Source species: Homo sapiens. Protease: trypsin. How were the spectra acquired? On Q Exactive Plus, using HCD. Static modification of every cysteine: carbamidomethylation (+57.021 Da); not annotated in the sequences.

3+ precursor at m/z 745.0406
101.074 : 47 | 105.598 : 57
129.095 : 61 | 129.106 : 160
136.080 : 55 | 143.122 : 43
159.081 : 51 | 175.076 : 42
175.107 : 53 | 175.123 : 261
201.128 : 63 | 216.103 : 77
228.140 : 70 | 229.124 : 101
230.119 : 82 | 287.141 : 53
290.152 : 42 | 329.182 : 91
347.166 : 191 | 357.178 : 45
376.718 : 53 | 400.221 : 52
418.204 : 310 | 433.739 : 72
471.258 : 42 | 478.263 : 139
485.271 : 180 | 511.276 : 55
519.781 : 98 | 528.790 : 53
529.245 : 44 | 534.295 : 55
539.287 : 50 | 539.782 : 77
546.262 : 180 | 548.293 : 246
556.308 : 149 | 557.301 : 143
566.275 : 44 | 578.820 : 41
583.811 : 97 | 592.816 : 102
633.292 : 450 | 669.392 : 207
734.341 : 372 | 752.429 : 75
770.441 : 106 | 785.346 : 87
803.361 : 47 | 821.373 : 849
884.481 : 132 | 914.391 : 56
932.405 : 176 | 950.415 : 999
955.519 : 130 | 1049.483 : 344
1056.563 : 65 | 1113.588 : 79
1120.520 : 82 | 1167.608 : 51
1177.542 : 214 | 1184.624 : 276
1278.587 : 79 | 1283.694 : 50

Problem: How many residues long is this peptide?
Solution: Number of residues: 23.

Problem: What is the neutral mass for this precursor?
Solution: 2232.100 Da. Working: subtract the proton mass 1.00728 from the m/z, then multiply by 3.

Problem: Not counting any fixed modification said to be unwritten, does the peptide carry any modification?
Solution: No modification to report.

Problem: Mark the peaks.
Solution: 347.166 (y3 +GDR), 418.204 (y4 +A), 546.262 (y5 +Q), 633.292 (y6 +S), 734.341 (y7 +T), 821.373 (y8 +S), 950.415 (y9 +E), 1049.483 (y10 +V), 1120.520 (y11 +A), 1177.542 (y12 +G), 1278.587 (y13 +T), 329.182 (b3 +KAE), 485.271 (b5 +GV), 556.308 (b6 +A), 669.392 (b7 +L), 770.441 (b8 +T), 884.481 (b9 +N), 955.519 (b10 +A), 478.263 (b10^2), 1056.563 (b11 +T), 528.790 (b11^2), 1113.588 (b12 +G), 557.301 (b12^2), 1184.624 (b13 +A), 592.816 (b13^2), 1283.694 (b14 +V), 803.361 (y8-H2O), 932.405 (y9-H2O), 752.429 (b8-H2O), 376.718 (b8-H2O^2), 433.739 (b9-H2O^2), 519.781 (b11-H2O^2), 548.293 (b12-H2O^2), 1167.608 (b13-NH3), 583.811 (b13-H2O^2), 357.178 (AEGV internal), 400.221 (ALTN internal)

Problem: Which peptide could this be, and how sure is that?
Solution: KAEGVALTNATGAVESTSQAGDR - very high

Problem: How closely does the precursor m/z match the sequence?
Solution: The computed m/z is 745.0400; the error is therefore +0.8 ppm.